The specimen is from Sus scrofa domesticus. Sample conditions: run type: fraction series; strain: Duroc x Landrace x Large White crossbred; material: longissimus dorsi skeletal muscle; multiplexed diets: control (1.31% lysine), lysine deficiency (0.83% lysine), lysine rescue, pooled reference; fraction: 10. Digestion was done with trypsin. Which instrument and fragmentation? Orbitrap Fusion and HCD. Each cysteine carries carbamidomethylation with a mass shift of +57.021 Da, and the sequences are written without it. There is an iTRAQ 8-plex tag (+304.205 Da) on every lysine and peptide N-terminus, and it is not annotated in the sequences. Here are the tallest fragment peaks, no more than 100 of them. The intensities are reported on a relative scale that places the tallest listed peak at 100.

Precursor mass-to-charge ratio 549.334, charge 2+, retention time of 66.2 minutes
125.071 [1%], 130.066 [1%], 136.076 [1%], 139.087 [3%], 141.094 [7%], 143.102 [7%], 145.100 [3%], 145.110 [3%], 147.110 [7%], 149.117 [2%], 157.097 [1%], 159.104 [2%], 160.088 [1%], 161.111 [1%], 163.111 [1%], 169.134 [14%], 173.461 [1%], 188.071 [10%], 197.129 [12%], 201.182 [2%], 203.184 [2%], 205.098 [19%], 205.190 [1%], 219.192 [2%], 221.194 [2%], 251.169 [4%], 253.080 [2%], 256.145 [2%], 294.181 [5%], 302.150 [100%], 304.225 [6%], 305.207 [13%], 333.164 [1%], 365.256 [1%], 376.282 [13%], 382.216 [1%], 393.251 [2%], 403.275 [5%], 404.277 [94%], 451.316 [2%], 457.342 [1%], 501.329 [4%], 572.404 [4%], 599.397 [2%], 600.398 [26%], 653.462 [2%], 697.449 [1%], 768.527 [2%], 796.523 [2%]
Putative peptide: VPVPVPW
Conf.: strong
Other contenders: none
Elemental formula: C48[13C]7H84N11[15N]O11; Calculated monoisotopic mass: 1096.6588 Da; Matched intensity: 73%; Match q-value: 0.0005; Measured neutral mass: 1096.653 Da; Specificity: one end was not made by the enzyme; Order not shown by the fragments: none
Explained peaks:
169.134	internal PV-CO
197.129	internal PV
205.098	y1
294.181	internal PVP
302.150	y2
376.282	a1
404.277	b1
501.329	b2
572.404	a3
600.398	b3
697.449	b4
768.527	a5
796.523	b5